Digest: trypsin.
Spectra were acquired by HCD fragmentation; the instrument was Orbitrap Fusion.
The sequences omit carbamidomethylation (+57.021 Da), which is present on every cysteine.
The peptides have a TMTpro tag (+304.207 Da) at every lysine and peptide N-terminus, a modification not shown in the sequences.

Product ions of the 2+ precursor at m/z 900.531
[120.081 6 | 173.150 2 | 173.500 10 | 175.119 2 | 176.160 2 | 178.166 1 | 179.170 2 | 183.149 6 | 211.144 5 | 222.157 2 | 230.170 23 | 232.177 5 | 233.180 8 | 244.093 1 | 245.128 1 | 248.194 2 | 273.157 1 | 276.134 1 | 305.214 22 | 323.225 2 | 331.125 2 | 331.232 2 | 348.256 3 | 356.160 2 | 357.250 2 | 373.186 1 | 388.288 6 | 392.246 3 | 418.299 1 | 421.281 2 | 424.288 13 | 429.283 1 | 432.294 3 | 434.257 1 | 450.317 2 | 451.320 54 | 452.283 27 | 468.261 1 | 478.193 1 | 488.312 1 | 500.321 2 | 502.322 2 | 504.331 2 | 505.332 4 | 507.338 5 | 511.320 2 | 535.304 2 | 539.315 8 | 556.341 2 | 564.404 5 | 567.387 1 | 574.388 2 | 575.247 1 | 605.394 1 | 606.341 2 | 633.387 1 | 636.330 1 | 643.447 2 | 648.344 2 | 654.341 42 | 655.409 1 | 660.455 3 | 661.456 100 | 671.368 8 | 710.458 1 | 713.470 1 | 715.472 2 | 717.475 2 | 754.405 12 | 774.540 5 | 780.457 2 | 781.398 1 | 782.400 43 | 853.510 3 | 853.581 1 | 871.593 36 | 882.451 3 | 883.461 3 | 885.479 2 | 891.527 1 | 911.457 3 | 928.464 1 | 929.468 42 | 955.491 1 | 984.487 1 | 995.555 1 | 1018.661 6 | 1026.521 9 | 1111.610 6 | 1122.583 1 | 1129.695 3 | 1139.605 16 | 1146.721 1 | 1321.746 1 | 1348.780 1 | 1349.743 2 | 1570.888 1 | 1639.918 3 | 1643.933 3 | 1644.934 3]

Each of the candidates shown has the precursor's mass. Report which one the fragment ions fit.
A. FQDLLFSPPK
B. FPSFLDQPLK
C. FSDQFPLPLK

C

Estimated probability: 99%
Fragment ions: 661.456 (y3+), 451.320 (y1+), 782.400 (b4+), 929.468 (b5+), 654.341 (b3+), 871.593 (y5+), 452.283 (b1+), 305.214 (tag ion), 1139.605 (b7+), 424.288 (a1+), 754.405 (a4+), 1026.521 (b6+), 539.315 (b2+), 1111.610 (a7+), 183.149 (PL-CO internal), 1018.661 (y6+), 120.081 (immonium F), 211.144 (PL internal), 774.540 (y4+), 564.404 (y2+), 1129.695 (y7-NH3+), 911.457 (b5-H2O+), 331.125 (SDQ internal), 511.320 (a2+), 643.447 (y3-H2O+), 1349.743 (b9+), 421.281 (PLPL internal), 1146.721 (y7+), 244.093 (DQ internal), 1122.583 (b7-NH3+), 891.527 (precursor-H2O++), 478.193 (SDQF internal), 636.330 (b3-H2O+), 1348.780 (y9+), 373.186 (QFP internal), 276.134 (QF internal), 245.128 (FP internal), 1321.746 (a9+)